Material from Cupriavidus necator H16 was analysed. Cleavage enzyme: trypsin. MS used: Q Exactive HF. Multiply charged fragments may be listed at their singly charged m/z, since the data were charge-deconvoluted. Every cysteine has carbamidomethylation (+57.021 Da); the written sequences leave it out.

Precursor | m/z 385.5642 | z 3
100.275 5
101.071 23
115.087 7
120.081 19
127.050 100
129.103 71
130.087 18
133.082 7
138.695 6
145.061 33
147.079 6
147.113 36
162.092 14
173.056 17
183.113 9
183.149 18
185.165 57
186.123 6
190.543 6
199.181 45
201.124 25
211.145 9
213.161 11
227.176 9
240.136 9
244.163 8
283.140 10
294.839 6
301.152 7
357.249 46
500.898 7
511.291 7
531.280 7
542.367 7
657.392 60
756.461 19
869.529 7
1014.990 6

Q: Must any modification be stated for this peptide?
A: Yes. To report: deamidation on N6.

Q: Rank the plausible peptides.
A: GDIIVN[Deamidated]GKPIK, secure, 99%

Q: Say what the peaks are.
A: {"129.103": "y1-H2O", "130.087": "y1-NH3", "145.061": "a2", "147.113": "y1", "173.056": "b2", "301.152": "int(N[Deamidated]GK)", "357.249": "y3", "542.367": "y5", "657.392": "y6", "756.461": "y7"}

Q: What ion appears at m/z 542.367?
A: The peak at m/z 542.367 is y5: the last 5 residues (GKPIK), charge 1+.

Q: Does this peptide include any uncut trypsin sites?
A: Missed cleavages: none.